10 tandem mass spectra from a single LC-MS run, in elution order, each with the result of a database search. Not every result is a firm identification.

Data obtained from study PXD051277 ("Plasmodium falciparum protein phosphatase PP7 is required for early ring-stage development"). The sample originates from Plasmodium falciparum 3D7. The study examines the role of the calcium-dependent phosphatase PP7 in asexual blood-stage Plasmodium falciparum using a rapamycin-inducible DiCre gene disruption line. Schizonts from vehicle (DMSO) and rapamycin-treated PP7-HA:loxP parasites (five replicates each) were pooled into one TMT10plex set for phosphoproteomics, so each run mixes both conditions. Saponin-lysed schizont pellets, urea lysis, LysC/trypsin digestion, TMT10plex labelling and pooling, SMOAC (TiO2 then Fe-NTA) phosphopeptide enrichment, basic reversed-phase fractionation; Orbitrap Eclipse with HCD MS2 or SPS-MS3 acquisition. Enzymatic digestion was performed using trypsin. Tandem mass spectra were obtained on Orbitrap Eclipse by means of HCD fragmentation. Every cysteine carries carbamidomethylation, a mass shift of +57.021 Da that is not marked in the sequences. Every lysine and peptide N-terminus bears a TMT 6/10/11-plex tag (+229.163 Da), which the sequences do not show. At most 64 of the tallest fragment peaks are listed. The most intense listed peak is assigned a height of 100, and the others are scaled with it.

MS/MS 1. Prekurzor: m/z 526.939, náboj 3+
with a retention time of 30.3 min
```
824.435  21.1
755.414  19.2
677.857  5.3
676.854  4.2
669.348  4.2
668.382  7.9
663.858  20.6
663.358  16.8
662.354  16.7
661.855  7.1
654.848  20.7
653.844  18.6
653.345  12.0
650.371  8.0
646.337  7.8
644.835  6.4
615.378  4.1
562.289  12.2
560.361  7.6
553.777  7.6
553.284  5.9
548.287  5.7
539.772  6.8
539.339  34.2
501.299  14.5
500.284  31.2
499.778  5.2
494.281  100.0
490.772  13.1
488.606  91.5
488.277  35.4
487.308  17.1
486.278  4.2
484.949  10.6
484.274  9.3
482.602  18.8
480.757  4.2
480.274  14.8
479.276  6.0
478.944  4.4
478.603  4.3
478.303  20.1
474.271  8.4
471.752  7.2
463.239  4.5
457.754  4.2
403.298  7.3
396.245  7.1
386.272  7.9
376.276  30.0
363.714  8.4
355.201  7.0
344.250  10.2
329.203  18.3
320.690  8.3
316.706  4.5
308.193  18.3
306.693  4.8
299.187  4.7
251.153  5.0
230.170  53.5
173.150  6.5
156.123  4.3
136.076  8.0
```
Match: RDRS[+79.9663]SEYK
Estimated confidence: 85%
Lower-ranked matches: RDRSS[+79.9663]EYK, 10%
Chemical formula: C58[13C]8H110N17[15N]2O23P; Bond coverage: 7 of 7; From protein: RNA-binding protein, putative (PF3D7_0716000, Q8IBU0); Taxon: Plasmodium falciparum
Assignments (best match): {"136.076": "imm. Y", "230.170": "cleaved tag", "251.153": "b2++", "320.690": "b3-NH3++", "329.203": "b3++", "363.714": "b4-H3PO4++", "376.276": "y1+", "386.272": "b1+", "471.752": "b6-H3PO4++", "484.274": "b2-NH3+", "490.772": "y6-H3PO4++", "494.281": "precursor-H3PO4+++", "501.299": "b2+", "539.339": "y2+", "548.287": "y7-H3PO4++", "553.284": "b7-H3PO4++", "650.371": "y3-H2O+", "668.382": "y3+", "755.414": "y4+", "824.435": "y5-H3PO4+"}

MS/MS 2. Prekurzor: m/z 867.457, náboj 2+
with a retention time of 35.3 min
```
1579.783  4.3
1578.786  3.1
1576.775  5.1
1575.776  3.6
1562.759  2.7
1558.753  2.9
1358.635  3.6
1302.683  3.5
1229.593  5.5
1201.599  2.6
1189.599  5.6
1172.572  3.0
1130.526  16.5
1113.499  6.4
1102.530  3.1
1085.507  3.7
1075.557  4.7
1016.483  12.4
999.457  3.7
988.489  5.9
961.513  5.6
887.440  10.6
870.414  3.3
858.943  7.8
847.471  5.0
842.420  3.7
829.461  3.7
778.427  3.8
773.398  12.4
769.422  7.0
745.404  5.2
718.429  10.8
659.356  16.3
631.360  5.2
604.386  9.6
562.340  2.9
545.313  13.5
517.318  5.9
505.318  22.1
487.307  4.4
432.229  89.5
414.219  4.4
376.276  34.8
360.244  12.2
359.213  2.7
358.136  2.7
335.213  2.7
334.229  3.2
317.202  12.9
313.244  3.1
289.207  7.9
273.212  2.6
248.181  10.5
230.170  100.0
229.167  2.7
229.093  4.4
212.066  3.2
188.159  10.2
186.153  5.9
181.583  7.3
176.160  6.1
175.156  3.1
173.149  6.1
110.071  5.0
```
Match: SDINNNENVEK
Estimated confidence: 99%
Chemical formula: C66[13C]8H122N18[15N]2O27; Bond coverage: 10 of 10; From protein: Uncharacterized protein (PF3D7_0714200, Q8IBV5); Taxon: Plasmodium falciparum
Assignments: {"229.093": "internal-NN", "230.170": "cleaved tag", "289.207": "a1+", "317.202": "b1+", "358.136": "internal-NNE", "376.276": "y1+", "414.219": "b2-H2O+", "432.229": "b2+", "487.307": "y2-H2O+", "505.318": "y2+", "517.318": "a3+", "545.313": "b3+", "604.386": "y3+", "631.360": "a4+", "659.356": "b4+", "718.429": "y4+", "745.404": "a5+", "773.398": "b5+", "829.461": "y5-H2O+", "847.471": "y5+", "858.943": "precursor-NH3++", "870.414": "b6-NH3+", "887.440": "b6+", "961.513": "y6+", "988.489": "a7+", "999.457": "b7-NH3+", "1016.483": "b7+", "1075.557": "y7+", "1102.530": "a8+", "1113.499": "b8-NH3+", "1130.526": "b8+", "1172.572": "y8-NH3+", "1189.599": "y8+", "1201.599": "a9+", "1229.593": "b9+", "1302.683": "y9+", "1358.635": "b10+"}

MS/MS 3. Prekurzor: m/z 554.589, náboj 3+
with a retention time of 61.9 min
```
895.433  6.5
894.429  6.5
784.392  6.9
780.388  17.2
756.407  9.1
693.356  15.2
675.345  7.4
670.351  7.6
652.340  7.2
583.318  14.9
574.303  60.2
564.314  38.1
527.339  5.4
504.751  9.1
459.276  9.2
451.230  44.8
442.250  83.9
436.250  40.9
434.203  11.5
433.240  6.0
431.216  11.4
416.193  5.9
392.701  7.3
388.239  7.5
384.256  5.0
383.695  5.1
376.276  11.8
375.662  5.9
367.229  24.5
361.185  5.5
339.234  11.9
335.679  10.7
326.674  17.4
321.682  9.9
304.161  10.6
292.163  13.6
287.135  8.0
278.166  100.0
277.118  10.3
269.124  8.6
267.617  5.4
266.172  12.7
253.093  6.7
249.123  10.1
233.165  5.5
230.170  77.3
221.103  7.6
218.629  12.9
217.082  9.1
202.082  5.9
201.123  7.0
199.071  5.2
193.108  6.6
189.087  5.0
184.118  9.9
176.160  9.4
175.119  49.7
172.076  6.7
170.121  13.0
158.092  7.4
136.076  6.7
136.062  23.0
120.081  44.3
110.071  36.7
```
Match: HS[+79.9663]FSNSEIFER
Estimated confidence: 99%
Chemical formula: C67[13C]4H106N18[15N]O25P; Bond coverage: 9 of 10; From protein: Merozoite surface protein P38 (PFS38, Q8I423); Taxon: Plasmodium falciparum
Assignments: {"110.071": "imm. H", "120.081": "imm. F", "158.092": "y1-NH3+", "175.119": "y1+", "184.118": "b1++", "189.087": "internal-SE-CO", "199.071": "internal-SE-H2O", "202.082": "internal-SN", "217.082": "internal-SE", "218.629": "b2-H3PO4++", "230.170": "cleaved tag", "249.123": "internal-FE-CO", "267.617": "b2++", "277.118": "internal-FE", "287.135": "y2-NH3+", "292.163": "b3-H3PO4++", "304.161": "y2+", "335.679": "b4-H3PO4++", "339.234": "a1+", "367.229": "b1+", "375.662": "b4-H2O++", "392.701": "b5-H3PO4++", "434.203": "y3-NH3+", "436.250": "b2-H3PO4+", "451.230": "y3+", "564.314": "y4+", "583.318": "b3-H3PO4+", "670.351": "b4-H3PO4+", "675.345": "y5-H2O+", "693.356": "y5+", "780.388": "y6+", "784.392": "b5-H3PO4+", "894.429": "y7+", "895.433": "y7+ 13C"}

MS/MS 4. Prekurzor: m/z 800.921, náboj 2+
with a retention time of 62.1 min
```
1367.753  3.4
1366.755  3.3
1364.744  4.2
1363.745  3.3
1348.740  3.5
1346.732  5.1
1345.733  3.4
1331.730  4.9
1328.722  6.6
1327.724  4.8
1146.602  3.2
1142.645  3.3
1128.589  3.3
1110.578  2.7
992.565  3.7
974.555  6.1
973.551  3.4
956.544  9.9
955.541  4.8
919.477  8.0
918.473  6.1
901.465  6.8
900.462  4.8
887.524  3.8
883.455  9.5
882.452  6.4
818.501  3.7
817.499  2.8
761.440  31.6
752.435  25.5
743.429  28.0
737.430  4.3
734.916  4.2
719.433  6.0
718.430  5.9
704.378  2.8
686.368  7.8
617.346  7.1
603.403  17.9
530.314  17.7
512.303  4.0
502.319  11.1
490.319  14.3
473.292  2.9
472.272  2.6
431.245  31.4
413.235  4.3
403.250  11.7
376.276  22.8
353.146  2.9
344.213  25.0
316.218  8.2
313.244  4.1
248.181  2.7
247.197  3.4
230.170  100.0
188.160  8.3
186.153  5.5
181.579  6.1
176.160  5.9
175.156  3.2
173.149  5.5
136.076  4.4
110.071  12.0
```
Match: NSVSS[+79.9663]VDINK
Estimated confidence: 95%
Chemical formula: C59[13C]8H116N15[15N]2O25P; Bond coverage: 9 of 9; From protein: VAC14 domain-containing protein, putative (PF3D7_1225700, Q8I5G0); Taxon: Plasmodium falciparum
Assignments: {"230.170": "cleaved tag", "316.218": "a1+", "344.213": "b1+", "376.276": "y1+", "403.250": "a2+", "413.235": "b2-H2O+", "431.245": "b2+", "473.292": "y2-NH3+", "490.319": "y2+", "502.319": "a3+", "512.303": "b3-H2O+", "530.314": "b3+", "603.403": "y3+", "617.346": "b4+", "686.368": "b5-H3PO4+", "718.430": "y4+", "817.499": "y5+", "900.462": "b7-H3PO4+", "973.551": "y7-H3PO4+"}

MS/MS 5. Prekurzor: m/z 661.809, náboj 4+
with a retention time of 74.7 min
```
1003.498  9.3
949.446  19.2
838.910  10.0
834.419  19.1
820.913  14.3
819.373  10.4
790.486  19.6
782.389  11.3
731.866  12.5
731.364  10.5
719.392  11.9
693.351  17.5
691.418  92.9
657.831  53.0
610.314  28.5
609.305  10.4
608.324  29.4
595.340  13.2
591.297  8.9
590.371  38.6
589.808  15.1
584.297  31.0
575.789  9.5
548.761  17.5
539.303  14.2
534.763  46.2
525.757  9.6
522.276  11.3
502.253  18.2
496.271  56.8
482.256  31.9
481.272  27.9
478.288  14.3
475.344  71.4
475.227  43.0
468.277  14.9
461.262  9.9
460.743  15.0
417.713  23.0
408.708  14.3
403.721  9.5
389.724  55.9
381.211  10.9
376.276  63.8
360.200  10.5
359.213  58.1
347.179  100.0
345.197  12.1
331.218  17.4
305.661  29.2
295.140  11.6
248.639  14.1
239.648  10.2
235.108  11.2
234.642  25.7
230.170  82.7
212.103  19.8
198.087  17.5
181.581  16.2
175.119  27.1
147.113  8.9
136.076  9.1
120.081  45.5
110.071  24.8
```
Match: EHNT[+79.9663]LNTFPNM[+15.9949]ALNEDFRR
Estimated confidence: 98%
Chemical formula: C107[13C]4H172N32[15N]O38PS; Bond coverage: 6 of 18; From protein: Mature parasite-infected erythrocyte surface antigen (PF3D7_0500800, Q8I492); Taxon: Plasmodium falciparum
Assignments: {"110.071": "imm. H", "120.081": "imm. F", "175.119": "y1+", "230.170": "cleaved tag", "239.648": "y3++", "248.639": "b2++", "305.661": "b3++", "331.218": "y2+", "347.179": "b4-H3PO4++", "359.213": "b1+", "403.721": "b5-H3PO4++", "460.743": "b6-H3PO4++", "461.262": "y3-NH3+", "468.277": "a2+", "478.288": "y3+", "496.271": "b2+", "502.253": "y8-NH3++", "610.314": "b3+", "693.351": "b4-H3PO4+", "819.373": "y6-NH3+", "1003.498": "y8-NH3+"}

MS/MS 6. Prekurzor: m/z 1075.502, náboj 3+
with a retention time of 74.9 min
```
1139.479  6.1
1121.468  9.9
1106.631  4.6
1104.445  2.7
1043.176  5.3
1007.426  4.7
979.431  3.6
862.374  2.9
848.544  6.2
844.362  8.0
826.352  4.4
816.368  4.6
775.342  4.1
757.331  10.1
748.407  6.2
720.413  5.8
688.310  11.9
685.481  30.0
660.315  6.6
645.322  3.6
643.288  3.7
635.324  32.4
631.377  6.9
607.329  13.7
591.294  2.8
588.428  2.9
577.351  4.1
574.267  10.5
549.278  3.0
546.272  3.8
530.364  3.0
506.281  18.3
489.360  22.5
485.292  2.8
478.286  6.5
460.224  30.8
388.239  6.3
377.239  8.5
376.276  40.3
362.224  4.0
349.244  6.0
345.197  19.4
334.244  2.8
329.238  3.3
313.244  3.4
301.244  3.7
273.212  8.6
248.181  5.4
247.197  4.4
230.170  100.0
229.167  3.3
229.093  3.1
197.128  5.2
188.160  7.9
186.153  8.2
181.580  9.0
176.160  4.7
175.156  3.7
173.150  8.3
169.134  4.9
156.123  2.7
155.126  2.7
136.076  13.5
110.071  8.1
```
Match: DDNNSSYNINNS[+79.9663]SNDREQYPVLK
Estimated confidence: 50%
Lower-ranked matches: DDNNSSYNINNSS[+79.9663]NDREQYPVLK, 45%
From protein: Gamma-tubulin complex component, putative (PF3D7_1443600, Q8IL35); Taxon: Plasmodium falciparum
Assignments (best match): {"136.076": "imm. Y", "169.134": "internal-PV-CO", "197.128": "internal-PV", "229.093": "internal-NN", "230.170": "cleaved tag", "345.197": "b1+", "376.276": "y1+", "460.224": "b2+", "489.360": "y2+", "546.272": "a3+", "574.267": "b3+", "588.428": "y3+", "631.377": "y8++", "660.315": "a4+", "685.481": "y4+", "688.310": "b4+", "757.331": "b5-H2O+", "775.342": "b5+", "844.362": "b6-H2O+", "848.544": "y5+", "862.374": "b6+", "1007.426": "b7-H2O+", "1121.468": "b8-H2O+", "1139.479": "b8+"}

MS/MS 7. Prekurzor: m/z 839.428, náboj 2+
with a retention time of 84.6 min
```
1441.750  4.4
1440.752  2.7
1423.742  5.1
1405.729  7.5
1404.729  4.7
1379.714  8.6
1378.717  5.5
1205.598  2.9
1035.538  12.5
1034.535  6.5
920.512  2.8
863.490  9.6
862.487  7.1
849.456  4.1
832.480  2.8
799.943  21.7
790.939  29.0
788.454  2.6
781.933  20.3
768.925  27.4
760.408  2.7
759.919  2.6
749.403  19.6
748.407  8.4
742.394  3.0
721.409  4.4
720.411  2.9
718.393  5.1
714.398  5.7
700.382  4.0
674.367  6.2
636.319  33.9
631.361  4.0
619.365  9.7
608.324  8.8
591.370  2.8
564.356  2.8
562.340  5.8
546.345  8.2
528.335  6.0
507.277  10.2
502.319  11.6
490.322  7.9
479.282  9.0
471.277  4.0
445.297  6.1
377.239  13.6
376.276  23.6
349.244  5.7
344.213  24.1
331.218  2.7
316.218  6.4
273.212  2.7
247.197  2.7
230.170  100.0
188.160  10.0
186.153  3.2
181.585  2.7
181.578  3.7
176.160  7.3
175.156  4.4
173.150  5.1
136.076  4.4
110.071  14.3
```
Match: NYELIGDTS[+79.9663]K
Estimated confidence: 90%
Lower-ranked matches: NYELIGDT[+79.9663]SK, 5%
Chemical formula: C65[13C]8H119N14[15N]2O26P; Bond coverage: 7 of 9; From protein: Stearoyl-CoA desaturase (PF3D7_0511200, Q8I0W9); Taxon: Plasmodium falciparum
Assignments (best match): {"136.076": "imm. Y", "230.170": "cleaved tag", "316.218": "a1+", "344.213": "b1+", "376.276": "y1+", "445.297": "y2-H3PO4+", "479.282": "a2+", "507.277": "b2+", "546.345": "y3-H3PO4+", "608.324": "a3+", "636.319": "b3+", "718.393": "y5-H3PO4+", "721.409": "a4+", "749.403": "b4+", "862.487": "b5+", "1034.535": "b7+"}

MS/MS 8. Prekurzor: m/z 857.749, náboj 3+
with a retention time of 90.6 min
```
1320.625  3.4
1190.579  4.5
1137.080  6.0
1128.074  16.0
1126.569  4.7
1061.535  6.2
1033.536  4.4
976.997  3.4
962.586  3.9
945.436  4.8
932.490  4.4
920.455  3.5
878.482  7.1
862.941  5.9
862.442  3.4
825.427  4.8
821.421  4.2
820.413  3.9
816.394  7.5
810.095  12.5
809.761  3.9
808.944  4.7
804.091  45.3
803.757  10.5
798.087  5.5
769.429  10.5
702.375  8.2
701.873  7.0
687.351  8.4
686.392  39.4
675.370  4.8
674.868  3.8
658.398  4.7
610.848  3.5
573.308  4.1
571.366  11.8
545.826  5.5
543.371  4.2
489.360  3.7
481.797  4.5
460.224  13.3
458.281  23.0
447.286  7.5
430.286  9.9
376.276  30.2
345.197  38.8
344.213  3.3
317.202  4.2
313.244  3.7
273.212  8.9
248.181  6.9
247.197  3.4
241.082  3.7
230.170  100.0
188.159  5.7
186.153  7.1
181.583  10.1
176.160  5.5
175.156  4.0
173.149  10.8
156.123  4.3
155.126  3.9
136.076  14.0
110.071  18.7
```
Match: DLLDM[+15.9949]YEEEQS[+79.9663]CKK
Estimated confidence: 99%
Chemical formula: C98[13C]12H179N21[15N]3O39PS2; Bond coverage: 6 of 13; From protein: Uncharacterized protein (PF3D7_0910200, Q8I350); Taxon: Plasmodium falciparum
Assignments: {"136.076": "imm. Y", "230.170": "cleaved tag", "317.202": "a1+", "345.197": "b1+", "376.276": "y1+", "430.286": "a2+", "447.286": "y3++", "458.281": "b2+", "481.797": "y4-H3PO4++", "543.371": "a3+", "545.826": "y5-H3PO4++", "571.366": "b3+", "658.398": "a4+", "674.868": "y7-H3PO4++", "675.370": "y7-H3PO4++ 13C", "686.392": "b4+", "769.429": "b5-CH4SO+", "932.490": "b6-CH4SO+", "962.586": "y4-H3PO4+", "1061.535": "b7-CH4SO+", "1190.579": "b8-CH4SO+"}

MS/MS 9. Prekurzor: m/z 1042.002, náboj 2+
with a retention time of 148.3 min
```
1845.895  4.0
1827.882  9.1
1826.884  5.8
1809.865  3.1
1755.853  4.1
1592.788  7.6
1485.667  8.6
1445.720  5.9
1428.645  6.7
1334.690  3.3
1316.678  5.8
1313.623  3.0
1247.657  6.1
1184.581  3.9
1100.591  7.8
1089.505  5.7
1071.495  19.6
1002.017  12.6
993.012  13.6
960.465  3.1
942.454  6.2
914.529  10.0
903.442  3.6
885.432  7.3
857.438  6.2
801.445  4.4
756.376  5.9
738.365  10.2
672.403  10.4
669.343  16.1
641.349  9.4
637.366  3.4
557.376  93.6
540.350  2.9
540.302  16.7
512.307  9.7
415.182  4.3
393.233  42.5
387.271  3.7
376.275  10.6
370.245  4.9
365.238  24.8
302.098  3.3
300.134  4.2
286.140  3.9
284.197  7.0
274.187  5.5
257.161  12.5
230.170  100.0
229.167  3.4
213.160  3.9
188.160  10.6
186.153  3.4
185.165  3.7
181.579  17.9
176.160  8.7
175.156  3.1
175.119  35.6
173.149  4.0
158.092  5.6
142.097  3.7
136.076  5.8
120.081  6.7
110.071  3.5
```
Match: YFES[+79.9663]FGEIEDGIIVR
Estimated confidence: 99%
Chemical formula: C90[13C]4H141N19[15N]O31P; Bond coverage: 12 of 14; From protein: RNA-binding protein musashi, putative (PF3D7_0916700, Q8I2Y5); Taxon: Plasmodium falciparum
Assignments: {"120.081": "imm. F", "136.076": "imm. Y", "158.092": "y1-NH3+", "175.119": "y1+", "185.165": "internal-IV-CO", "213.160": "internal-IV", "230.170": "cleaved tag", "257.161": "y2-NH3+", "274.187": "y2+", "284.197": "internal-GII", "286.140": "internal-DGI", "302.098": "internal-EDG", "365.238": "a1+", "370.245": "y3-NH3+", "387.271": "y3+", "393.233": "b1+", "415.182": "internal-IEDG", "512.307": "a2+", "540.302": "b2+", "540.350": "y5-NH3+", "557.376": "y5+", "641.349": "a3+", "669.343": "b3+", "672.403": "y6+", "738.365": "b4-H3PO4+", "801.445": "y7+", "885.432": "b5-H3PO4+", "914.529": "y8+", "942.454": "b6-H3PO4+", "993.012": "precursor-H3PO4++", "1071.495": "b7-H3PO4+", "1100.591": "y10+", "1184.581": "b8-H3PO4+", "1247.657": "y11+", "1313.623": "b9-H3PO4+", "1316.678": "y12-H3PO4+", "1428.645": "b10-H3PO4+", "1445.720": "y13-H3PO4+", "1485.667": "b11-H3PO4+", "1592.788": "y14-H3PO4+"}

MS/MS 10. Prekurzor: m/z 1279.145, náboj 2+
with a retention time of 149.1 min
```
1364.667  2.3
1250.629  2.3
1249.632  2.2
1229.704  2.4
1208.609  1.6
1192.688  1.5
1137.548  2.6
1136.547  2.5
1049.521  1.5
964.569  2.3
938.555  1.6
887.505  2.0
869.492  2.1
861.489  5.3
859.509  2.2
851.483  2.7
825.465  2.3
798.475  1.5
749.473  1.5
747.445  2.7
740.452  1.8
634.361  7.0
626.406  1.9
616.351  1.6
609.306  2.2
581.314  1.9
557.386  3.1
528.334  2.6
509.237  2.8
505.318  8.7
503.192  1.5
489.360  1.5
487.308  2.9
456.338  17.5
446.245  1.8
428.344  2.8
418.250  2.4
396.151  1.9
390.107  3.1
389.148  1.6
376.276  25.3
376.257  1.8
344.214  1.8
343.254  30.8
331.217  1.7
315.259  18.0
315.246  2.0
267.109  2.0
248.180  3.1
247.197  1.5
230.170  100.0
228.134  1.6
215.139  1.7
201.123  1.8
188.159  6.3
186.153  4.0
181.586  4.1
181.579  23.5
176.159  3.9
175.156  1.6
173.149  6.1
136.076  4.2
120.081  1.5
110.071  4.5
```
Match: IITS[+79.9663]NELIDICDNIEEK
Estimated confidence: 98%
Chemical formula: C101[13C]8H184N23[15N]2O40PS; Bond coverage: 11 of 16; From protein: Tetratricopeptide repeat protein, putative (PF3D7_0213500, O96215); Taxon: Plasmodium falciparum
Assignments: {"230.170": "cleaved tag", "315.259": "a1+", "343.254": "b1+", "376.276": "y1+", "389.148": "internal-DIC", "390.107": "internal-CDN", "428.344": "a2+", "456.338": "b2+", "487.308": "y2-H2O+", "503.192": "internal-ICDN", "505.318": "y2+", "557.386": "b3+", "616.351": "y3-H2O+", "626.406": "b4-H3PO4+", "634.361": "y3+", "740.452": "b5-H3PO4+", "747.445": "y4+", "861.489": "y5+", "869.492": "b6-H3PO4+", "1136.547": "y7+", "1137.548": "y7+ 13C", "1249.632": "y8+", "1250.629": "y8+ 13C", "1364.667": "y9+"}